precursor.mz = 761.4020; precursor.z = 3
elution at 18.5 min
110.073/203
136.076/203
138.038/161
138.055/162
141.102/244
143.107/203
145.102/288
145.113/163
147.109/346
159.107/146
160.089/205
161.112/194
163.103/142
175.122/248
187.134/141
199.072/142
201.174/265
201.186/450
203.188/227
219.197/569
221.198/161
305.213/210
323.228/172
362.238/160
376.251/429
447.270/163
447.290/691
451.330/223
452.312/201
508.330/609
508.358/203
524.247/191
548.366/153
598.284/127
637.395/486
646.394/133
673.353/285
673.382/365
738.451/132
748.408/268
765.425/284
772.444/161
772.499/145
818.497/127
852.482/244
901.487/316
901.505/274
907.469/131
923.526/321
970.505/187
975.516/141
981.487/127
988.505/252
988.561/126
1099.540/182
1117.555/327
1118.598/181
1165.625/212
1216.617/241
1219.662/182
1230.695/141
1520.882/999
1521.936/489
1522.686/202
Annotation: 508.33 is y2 +GK[iTRAQ8plex], 637.40 is y3 +E, 852.48 is y5 +SQ, 923.53 is y6 +A, 1165.63 is y8 +LE, 376.25 is b1 +[iTRAQ8plex]-A, 447.29 is b2 +A, 673.38 is b4 +PE, 772.44 is b5 +V, 901.49 is b6 +E, 1117.56 is b8 +SE, 748.41 is y4-NH3, 970.51 is b7-H2O, 1099.54 is b8-H2O, 305.21 is intact tag
Proposed sequence: [iTRAQ8plex]-AAPEVESELEASQEGK[iTRAQ8plex]
Estimated confidence: 0.99
Mods: an iTRAQ 8-plex tag on the N-terminus and an iTRAQ 8-plex tag on K16; Chemical formula: C83[13C]14H160N24[15N]2O36; Calculated monoisotopic mass: 2281.1899 Da; Precursor mass error: -2.5 ppm; Share of listed intensity explained: 31%; Backbone bonds with an ion: 10 of 15; Source protein: ACB domain-containing protein (Ahy_A06g027387, A0A445CNH9); Protein positions: 507-522; Species: Arachis hypogaea; Stretches of unproven order: P3-E4, S7-E8, L9-E10, S12-Q13, G15-K16

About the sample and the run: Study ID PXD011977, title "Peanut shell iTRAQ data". Sample origin: Arachis hypogaea. Protein cleavage by trypsin. For these measurements the instrument was TripleTOF 5600.